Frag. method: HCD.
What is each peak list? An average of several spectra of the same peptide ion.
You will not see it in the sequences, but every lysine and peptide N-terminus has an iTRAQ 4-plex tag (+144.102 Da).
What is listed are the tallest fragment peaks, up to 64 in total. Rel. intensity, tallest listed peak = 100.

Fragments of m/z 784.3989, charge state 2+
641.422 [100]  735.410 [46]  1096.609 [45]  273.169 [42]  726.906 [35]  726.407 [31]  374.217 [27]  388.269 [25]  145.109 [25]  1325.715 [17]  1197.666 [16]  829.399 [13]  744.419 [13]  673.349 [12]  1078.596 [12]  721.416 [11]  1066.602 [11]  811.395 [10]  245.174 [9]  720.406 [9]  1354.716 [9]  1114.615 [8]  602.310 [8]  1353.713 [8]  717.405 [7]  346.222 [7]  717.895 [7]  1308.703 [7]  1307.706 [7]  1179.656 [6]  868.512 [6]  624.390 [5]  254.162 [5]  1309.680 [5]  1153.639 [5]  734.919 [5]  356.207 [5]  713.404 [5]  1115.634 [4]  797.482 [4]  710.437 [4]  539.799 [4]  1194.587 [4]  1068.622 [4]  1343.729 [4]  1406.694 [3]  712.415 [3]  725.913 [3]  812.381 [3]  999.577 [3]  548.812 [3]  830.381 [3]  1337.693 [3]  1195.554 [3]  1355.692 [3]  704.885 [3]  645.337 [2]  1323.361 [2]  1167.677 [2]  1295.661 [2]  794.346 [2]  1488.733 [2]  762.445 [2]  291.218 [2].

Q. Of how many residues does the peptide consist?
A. 11 residues in total.

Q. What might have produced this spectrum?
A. QTPMASS[Phospho]PRPK
Estimated probability: 0.98

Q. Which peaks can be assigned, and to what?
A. 145.109 intact tag; 245.174 a1; 254.162 internal PR; 273.169 b1; 291.218 y1; 346.222 a2; 356.207 b2-H2O; 374.217 b2; 388.269 y2; 548.812 y9-H3PO4++; 602.310 b4; 624.390 y4-NH3; 641.422 y4; 673.349 b5; 710.437 y5-H3PO4; 735.410 parent-H3PO4++; 797.482 y6-H3PO4; 829.399 b7-H3PO4; 868.512 y7-H3PO4; 1096.609 y9-H3PO4; 1194.587 y9; 1197.666 y10-H3PO4

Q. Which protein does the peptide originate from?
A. Heterochromatin protein 1-binding protein 3 (Hp1bp3, Q3TEA8), residues 152 to 162.

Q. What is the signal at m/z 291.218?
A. The signal at m/z 291.218 corresponds to y1, namely the last residue (K), charge 1+.

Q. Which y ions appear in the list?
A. y1, y2, y4 and y9.